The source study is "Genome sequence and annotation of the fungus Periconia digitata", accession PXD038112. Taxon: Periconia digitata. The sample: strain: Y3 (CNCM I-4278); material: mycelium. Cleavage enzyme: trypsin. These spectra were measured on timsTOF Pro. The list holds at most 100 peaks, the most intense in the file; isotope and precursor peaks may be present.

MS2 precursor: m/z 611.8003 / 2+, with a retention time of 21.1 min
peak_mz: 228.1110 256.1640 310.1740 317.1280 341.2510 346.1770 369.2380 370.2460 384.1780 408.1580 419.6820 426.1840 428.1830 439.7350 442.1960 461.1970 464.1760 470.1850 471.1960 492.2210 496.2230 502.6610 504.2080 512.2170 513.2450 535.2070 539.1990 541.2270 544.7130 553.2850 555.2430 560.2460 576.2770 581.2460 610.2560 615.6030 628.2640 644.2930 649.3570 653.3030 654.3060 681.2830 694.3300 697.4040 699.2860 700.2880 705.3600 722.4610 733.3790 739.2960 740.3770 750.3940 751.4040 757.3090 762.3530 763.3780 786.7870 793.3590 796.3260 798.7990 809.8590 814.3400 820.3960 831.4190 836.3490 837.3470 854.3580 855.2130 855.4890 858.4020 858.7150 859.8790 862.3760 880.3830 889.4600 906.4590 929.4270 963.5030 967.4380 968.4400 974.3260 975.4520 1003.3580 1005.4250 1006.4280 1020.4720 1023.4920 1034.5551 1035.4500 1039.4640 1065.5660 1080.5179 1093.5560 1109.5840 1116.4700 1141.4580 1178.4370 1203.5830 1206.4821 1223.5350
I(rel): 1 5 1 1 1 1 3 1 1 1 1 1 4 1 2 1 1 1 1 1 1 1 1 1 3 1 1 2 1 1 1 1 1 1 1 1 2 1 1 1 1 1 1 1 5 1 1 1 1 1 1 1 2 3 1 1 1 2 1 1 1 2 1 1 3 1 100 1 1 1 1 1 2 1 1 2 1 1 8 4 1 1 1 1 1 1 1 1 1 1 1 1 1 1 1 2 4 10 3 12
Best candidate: AALLPEDAGAASH
Assignment confidence: 99%
Other possibilities: none in contention
PTMs: none
Backbone bonds with an ion: 8 of 12
Measured neutral mass: 1221.586 Da
Specificity: one end was not made by the enzyme
Assignments: 854.36 y9, 967.44 y10, 256.16 b3, 968.44 y10 isotope, 757.31 y8, 836.35 y9-H2O, 513.25 y6, 628.26 y7, 442.20 y5, 763.38 b8-H2O, 470.19 internal PEDAG, 576.28 y12^2, 739.30 y8-H2O, 1080.52 y11, 837.35 y9-H2O isotope